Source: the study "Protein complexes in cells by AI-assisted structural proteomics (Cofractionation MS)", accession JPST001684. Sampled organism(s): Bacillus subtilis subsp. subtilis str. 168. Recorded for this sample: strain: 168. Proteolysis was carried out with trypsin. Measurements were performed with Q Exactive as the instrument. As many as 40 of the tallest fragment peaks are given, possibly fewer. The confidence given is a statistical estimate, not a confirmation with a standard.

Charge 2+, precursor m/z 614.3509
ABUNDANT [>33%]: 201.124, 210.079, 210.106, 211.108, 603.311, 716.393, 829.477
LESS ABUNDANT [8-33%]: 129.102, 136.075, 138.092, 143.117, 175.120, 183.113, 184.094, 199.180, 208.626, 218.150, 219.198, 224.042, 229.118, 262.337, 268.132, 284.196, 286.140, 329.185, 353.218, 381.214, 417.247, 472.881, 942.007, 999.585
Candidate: EVGLLLADAQAK, almost certain
PTMs: none
Chemical formula: C54H94N14O18
Calculated mass: 1226.6871 Da
Protein's organism: Bacillus subtilis
Order taken from the database: E1-V2, A7-D8, A9-Q10, A11-K12
Assigned peaks:
129.102,y1-H2O
201.124,a2
211.108,b2-H2O
218.150,y2
229.118,b2
268.132,b3-H2O
284.196,int GLL
286.140,b3
329.185,y3-NH3
381.214,b4-H2O
417.247,y4
603.311,y6
716.393,y7
829.477,y8
999.585,y10